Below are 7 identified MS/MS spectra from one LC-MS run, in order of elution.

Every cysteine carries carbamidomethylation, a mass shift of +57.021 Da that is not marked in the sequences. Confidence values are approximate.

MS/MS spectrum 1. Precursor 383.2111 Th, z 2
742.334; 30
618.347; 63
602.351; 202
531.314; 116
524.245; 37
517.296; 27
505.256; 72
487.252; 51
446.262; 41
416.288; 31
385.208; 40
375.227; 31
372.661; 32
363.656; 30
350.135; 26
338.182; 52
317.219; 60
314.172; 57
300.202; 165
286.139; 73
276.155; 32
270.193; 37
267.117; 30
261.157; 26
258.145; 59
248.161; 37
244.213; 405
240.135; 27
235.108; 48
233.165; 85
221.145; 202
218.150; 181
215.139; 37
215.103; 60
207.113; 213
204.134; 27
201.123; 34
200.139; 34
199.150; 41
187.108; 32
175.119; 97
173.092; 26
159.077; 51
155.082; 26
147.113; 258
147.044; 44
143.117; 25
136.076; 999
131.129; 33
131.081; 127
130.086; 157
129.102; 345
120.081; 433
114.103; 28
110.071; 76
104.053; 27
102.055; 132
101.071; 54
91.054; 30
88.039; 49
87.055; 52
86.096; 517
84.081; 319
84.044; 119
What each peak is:
y1 147.113
y2 218.150
y3 317.219
y4 416.288
y5 531.314
y6 602.351
b2 235.108
b3 350.135
y1-H2O 129.102
y1-NH3 130.086
y2-H2O 200.139
y2-NH3 201.123
a2 207.113
ADV internal 286.139
DVV internal 314.172
ADVV internal 385.208
K-NH3 immonium 84.081
D immonium 88.039
Y immonium 136.076
Candidate: YADVVAK - 99%

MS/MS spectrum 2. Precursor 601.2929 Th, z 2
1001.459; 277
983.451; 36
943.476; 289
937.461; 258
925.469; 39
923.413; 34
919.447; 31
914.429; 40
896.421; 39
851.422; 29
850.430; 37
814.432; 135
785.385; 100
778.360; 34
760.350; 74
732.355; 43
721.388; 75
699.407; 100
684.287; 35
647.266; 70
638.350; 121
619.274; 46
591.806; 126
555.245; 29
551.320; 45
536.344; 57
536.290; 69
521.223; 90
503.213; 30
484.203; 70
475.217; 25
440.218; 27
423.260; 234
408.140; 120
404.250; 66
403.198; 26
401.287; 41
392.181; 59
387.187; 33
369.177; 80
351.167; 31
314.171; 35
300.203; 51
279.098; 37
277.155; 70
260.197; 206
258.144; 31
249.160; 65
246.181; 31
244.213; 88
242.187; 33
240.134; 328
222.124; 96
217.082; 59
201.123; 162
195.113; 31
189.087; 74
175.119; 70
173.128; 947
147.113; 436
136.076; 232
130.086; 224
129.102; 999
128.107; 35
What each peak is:
y1 147.113
y2 246.181
y4 404.250
y5 551.320
y6 638.350
y7 785.385
y8 914.429
y9 1001.459
b2 201.123
y1-H2O 129.102
y1-NH3 130.086
y7-CH4SO 721.388
y8-CH4SO 850.430
y8-H2O 896.421
y9-CH4SO 937.461
y9-H2O 983.451
a2 173.128
Candidate: SISEM(+15.99)SFGTVK - 99%
Probably co-isolated: EKEDYIYLK (2+, m/z 600.81): b2 258.144, y2 260.197, b3 387.187, y3 423.260, y4 536.344, y5 699.407, b6 778.360, y6 814.432, y7 943.476

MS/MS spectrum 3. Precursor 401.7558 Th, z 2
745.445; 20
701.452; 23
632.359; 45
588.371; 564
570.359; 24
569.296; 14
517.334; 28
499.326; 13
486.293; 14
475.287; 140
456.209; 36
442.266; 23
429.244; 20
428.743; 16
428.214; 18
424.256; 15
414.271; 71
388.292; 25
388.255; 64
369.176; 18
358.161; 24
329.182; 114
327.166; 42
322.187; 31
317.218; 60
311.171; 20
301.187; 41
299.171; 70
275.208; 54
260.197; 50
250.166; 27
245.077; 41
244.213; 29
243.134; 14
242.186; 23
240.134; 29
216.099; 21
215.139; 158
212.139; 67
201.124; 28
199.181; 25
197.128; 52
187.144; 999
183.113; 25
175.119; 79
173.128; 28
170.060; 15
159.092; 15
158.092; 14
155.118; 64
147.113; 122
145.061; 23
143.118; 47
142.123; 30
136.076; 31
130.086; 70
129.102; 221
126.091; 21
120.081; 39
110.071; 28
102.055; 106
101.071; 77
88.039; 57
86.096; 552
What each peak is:
y1 147.113
y2 260.197
y3 317.218
y4 388.255
y5 475.287
y6 588.371
y7 701.452
b2 215.139
b5 486.293
y1-H2O 129.102
y1-NH3 130.086
y2-H2O 242.186
y6-H2O 570.359
b2-H2O 197.128
a2 187.144
LS-CO internal 173.128
LS-H2O internal 183.113
LS internal 201.124
SAG internal 216.099
LSAG internal 329.182
L/I immonium 86.096
Candidate: TILSAGIK - 99%

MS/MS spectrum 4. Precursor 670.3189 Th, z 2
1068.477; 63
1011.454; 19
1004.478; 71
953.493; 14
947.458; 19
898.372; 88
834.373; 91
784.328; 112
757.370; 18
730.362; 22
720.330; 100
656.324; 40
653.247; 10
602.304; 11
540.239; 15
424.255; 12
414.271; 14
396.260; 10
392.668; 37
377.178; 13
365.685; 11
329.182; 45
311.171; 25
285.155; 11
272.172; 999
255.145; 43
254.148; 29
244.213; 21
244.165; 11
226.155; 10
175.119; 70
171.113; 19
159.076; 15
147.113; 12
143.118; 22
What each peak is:
y1 175.119
y3 377.178
y4 540.239
y6 784.328
y6^2 392.668
y7 898.372
y8 1011.454
y9 1068.477
b2 159.076
b4 329.182
y6-CH4SO 720.330
y7-CH4SO 834.373
y8-CH4SO 947.458
y9-CH4SO 1004.478
b3-H2O 254.148
b4-H2O 311.171
b5-H2O 424.255
a3 244.165
GIN internal 285.155
Candidate: GTIGINPM(+15.99)YSDR - 99%

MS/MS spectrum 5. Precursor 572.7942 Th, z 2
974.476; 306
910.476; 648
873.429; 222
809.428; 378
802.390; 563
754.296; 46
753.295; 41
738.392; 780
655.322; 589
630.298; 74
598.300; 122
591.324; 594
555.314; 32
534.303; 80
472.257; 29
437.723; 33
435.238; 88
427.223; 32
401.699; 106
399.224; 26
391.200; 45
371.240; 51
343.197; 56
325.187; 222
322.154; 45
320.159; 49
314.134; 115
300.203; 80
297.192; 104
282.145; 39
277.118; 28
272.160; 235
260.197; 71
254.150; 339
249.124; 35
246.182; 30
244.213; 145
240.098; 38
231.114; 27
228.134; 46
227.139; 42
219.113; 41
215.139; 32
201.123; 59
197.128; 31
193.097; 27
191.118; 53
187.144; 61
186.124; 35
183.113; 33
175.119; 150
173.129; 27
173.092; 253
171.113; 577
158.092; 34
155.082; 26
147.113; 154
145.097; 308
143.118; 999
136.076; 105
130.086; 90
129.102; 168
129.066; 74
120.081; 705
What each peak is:
y1 175.119
y2 322.154
y3 435.238
y4 598.300
y5 655.322
y6 802.390
y6^2 401.699
y7 873.429
y8 974.476
b2 171.113
b3 272.160
b4 343.197
y1-NH3 158.092
y3-CH4SO 371.240
y4-CH4SO 534.303
y5-CH4SO 591.324
y6-CH4SO 738.392
y7-CH4SO 809.428
y8-CH4SO 910.476
b3-H2O 254.150
b4-H2O 325.187
b5-H2O 472.257
a2 143.118
TA-CO internal 145.097
TA-H2O internal 155.082
TA internal 173.092
VT-CO internal 173.129
VT-H2O internal 183.113
AF-CO internal 191.118
VT internal 201.123
AF internal 219.113
TAF internal 320.159
F immonium 120.081
Y immonium 136.076
Candidate: AVTAFGYIM(+15.99)R - 99%

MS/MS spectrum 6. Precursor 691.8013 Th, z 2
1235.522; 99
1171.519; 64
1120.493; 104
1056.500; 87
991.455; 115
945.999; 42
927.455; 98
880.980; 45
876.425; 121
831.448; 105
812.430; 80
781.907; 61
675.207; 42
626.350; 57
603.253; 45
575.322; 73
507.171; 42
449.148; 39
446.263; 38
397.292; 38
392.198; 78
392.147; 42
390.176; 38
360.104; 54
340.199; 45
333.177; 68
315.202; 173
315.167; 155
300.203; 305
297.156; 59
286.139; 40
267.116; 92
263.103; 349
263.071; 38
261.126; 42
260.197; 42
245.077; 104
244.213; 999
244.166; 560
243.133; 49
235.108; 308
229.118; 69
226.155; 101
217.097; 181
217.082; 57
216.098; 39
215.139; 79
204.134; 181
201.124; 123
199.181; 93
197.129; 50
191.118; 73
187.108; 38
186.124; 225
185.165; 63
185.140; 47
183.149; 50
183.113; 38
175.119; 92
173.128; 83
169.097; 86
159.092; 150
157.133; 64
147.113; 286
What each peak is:
y1 147.113
y2 244.166
y3 315.202
y5 575.322
y7 876.425
y8 991.455
y9 1120.493
y10 1235.522
b2 263.103
b3 392.147
b4 507.171
y2-H2O 226.155
y6-CH4SO 626.350
y7-CH4SO 812.430
y8-CH4SO 927.455
y9-CH4SO 1056.500
y10-CH4SO 1171.519
a2 235.108
DED internal 360.104
WDM(+15.99) internal 449.148
W immonium 159.092
Candidate: FDEDWDM(+15.99)LAPK - 99%

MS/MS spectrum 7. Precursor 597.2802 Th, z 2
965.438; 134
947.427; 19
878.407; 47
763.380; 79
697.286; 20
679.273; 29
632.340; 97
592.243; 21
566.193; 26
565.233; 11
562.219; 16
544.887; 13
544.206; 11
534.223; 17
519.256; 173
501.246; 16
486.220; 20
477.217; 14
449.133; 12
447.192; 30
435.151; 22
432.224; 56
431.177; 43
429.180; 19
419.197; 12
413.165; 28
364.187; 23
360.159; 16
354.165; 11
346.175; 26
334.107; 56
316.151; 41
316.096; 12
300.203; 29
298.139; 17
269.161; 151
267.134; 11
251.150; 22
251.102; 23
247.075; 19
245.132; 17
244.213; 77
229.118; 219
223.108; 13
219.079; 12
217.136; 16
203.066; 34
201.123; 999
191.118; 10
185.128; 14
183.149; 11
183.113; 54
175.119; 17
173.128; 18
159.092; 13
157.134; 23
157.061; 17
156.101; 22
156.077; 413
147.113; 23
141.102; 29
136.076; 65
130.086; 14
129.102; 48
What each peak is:
y1 156.077
y2 269.161
y3 432.224
y4 519.256
y5 632.340
y6 763.380
y7 878.407
y8 965.438
b2 229.118
b3 316.151
b4 431.177
b5 562.219
y2-H2O 251.150
y4-H2O 501.246
y8-H2O 947.427
b3-H2O 298.139
b4-H2O 413.165
b5-H2O 544.206
a2 201.123
a5 534.223
SD internal 203.066
MI-CO internal 217.136
DM-CO internal 219.079
SY-CO internal 223.108
MI internal 245.132
DM internal 247.075
SY internal 251.102
SDM-H2O internal 316.096
SDM internal 334.107
ISY-H2O internal 346.175
DMI internal 360.159
ISY internal 364.187
LSDM internal 447.192
Y immonium 136.076
Candidate: DLSDMISYLH - 99%

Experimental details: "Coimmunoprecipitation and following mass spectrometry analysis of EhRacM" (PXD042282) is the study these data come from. Organism of origin: Entamoeba histolytica HM-1:IMSS. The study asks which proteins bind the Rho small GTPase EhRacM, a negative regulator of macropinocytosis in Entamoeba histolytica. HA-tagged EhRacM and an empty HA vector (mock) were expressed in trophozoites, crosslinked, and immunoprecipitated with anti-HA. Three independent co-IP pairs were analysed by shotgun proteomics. DSP crosslinking, anti-HA agarose immunoprecipitation, HA-peptide elution; SP3 cleanup, reduction/alkylation, on-bead trypsin digestion; nanoLC C18 reverse-phase, Orbitrap Fusion Lumos DDA with HCD; Mascot/Scaffold search. Experimental condition: strain: HM-1:IMSS; material: trophozoites; genotype: empty vector (pEhEx-HA mock); treatment: DSP crosslinking; medium: BIS medium; extract: anti-HA co-immunoprecipitation eluate. For digestion, trypsin was used. Run on Orbitrap Fusion Lumos.